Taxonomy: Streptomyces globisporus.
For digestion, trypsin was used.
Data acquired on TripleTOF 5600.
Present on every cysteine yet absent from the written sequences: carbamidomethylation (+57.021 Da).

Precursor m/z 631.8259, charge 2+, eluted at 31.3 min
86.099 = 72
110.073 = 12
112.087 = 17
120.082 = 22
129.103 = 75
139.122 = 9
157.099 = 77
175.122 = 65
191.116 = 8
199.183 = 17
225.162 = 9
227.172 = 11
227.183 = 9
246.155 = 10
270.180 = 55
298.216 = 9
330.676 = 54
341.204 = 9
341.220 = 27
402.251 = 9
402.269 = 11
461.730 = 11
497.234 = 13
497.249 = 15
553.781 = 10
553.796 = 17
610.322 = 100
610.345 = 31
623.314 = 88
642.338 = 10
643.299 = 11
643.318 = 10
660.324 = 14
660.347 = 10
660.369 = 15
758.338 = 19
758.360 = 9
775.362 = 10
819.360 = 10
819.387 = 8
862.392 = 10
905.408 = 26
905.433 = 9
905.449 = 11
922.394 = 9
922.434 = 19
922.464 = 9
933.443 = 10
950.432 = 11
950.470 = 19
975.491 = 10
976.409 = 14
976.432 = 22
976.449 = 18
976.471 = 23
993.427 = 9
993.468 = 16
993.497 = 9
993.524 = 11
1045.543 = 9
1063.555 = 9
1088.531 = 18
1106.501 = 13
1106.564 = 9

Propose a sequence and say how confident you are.
(+43.01)-IIAFDEEARR
Match confidence: good

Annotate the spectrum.
- 623.314: precursor-NH3++
- 157.099: b1
- 129.103: a1
- 86.099: imm. L/I
- 175.122: y1
- 270.180: b2
- 330.676: y5++
- 341.220: b3
- 905.408: y7-NH3
- 120.082: imm. F
- 758.338: y6-NH3
- 922.434: y7
- 976.449: y8-NH3
- 1088.531: b9
- 112.087: imm. R-NH3
- 993.468: y8
- 497.234: y8++
- 461.730: y7++
- 660.347: y5
- 642.338: y5-H2O
- 643.318: y5-NH3
- 553.781: y9++
- 775.362: y6
- 402.251: y3
- 1106.564: y9

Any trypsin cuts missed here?
The missed-cleavage count is 1, with no cut after R9.

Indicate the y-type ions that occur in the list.
y1, y3, y5, y6, y7, y8 and y9.

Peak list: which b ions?
b1, b2, b3 and b9.

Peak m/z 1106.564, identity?
For m/z 1106.564, the assignment is y9: the last 9 residues (IAFDEEARR), charge 1+.